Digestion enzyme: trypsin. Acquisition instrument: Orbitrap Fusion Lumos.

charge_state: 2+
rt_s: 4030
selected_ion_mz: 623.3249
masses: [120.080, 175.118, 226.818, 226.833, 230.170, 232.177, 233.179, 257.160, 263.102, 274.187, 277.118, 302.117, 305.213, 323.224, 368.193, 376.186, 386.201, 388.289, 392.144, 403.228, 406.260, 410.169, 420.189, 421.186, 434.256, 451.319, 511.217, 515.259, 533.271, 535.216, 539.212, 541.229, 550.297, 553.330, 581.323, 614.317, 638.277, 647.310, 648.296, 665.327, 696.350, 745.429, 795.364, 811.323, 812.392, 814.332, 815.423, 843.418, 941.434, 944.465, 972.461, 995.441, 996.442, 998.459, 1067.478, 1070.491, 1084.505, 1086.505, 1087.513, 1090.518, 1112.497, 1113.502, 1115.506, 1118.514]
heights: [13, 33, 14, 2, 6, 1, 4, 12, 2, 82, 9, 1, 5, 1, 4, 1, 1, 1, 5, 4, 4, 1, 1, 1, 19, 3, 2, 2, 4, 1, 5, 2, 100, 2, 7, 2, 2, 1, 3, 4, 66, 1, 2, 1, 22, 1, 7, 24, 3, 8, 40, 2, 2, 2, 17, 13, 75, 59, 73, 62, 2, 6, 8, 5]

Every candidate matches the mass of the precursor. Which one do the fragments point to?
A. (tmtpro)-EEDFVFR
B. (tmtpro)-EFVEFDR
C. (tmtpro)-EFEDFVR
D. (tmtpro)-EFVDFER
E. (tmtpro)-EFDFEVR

E, namely (tmtpro)-EFDFEVR. b and y ions matched to peaks: 3 for A, 5 for B, 7 for C, 5 for D and 11 for E.

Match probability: 99%
Matched peaks: 120.080 (imm. F) | 175.118 (y1) | 257.160 (y2-NH3) | 263.102 (int. FD) | 274.187 (y2) | 277.118 (int. FE) | 305.213 (whole tag) | 376.186 (int. FEV) | 386.201 (y3-NH3) | 392.144 (int. DFE) | 403.228 (y3) | 406.260 (a1) | 410.169 (int. FDF) | 434.256 (b1) | 533.271 (y4-NH3) | 539.212 (int. FDFE) | 550.297 (y4) | 553.330 (a2) | 581.323 (b2) | 614.317 (precursor-H2O++) | 647.310 (y5-H2O) | 648.296 (y5-NH3) | 665.327 (y5) | 696.350 (b3) | 795.364 (y6-NH3) | 812.392 (y6) | 815.423 (a4) | 843.418 (b4) | 944.465 (a5) | 972.461 (b5)